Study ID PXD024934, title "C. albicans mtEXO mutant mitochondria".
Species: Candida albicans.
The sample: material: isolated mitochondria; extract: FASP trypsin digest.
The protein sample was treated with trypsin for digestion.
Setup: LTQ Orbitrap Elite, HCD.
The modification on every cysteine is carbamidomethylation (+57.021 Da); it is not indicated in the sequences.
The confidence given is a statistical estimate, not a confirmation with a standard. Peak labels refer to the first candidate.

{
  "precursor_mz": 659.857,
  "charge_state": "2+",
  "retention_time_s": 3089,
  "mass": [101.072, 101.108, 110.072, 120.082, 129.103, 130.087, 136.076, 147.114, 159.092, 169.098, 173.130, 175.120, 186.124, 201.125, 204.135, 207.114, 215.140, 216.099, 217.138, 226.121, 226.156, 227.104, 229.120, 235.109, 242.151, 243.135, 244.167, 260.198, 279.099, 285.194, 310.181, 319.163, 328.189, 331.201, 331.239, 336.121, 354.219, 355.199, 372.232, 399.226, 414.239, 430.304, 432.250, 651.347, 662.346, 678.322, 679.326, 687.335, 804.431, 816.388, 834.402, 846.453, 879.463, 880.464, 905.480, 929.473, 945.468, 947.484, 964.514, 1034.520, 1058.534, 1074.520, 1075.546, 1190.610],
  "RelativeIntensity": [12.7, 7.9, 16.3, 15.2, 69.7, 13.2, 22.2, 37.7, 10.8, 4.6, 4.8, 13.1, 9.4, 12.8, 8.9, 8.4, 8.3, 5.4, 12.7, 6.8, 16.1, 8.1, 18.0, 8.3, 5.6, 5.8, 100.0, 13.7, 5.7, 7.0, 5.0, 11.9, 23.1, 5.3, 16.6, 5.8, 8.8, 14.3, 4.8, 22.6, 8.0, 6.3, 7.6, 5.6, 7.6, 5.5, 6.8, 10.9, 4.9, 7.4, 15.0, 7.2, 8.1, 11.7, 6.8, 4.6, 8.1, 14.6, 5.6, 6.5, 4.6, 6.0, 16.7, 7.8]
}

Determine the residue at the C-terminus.
That is lysine (K).

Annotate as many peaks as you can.
imm Q	101.072
a1+	101.108
imm F	120.082
y1-H2O+	129.103
y1-NH3+	130.087
y1+	147.114
b2-NH3+	169.098
b2+	186.124
int. VE-CO	201.125
int. QP	226.121
y2-H2O+	226.156
int. VE	229.120
int. LQ	242.151
y2+	244.167
b3+	285.194
y3-NH3+	355.199
b4+	414.239
precursor-NH3++	651.347
b7+	687.335
y7+	804.431
b8-H2O+	816.388
b8+	834.402
y8+	905.480
b9-H2O+	929.473
b9+	947.484
y9+	1034.520
b10+	1075.546
y11+	1190.610

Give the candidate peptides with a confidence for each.
KGVETGDFLQPK
Estimated confidence: firm